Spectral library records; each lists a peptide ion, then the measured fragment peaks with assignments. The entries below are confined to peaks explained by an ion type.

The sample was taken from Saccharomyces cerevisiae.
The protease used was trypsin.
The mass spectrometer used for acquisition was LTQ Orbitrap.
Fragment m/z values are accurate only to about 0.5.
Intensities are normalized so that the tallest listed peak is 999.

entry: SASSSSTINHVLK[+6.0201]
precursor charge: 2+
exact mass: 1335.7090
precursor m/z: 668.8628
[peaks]
- 502.34 / 146 y4
- 546.38 / 68 y10²⁺
- 589.97 / 190 y11²⁺
- 616.55 / 87 y5
- 625.45 / 34 y12²⁺
- 659.70 / 999 precursor-H2O²⁺
- 729.72 / 45 y6
- 830.71 / 56 y7
- 835.61 / 29 b9
- 1071.59 / 60 b11
Confidence in the match: 0.99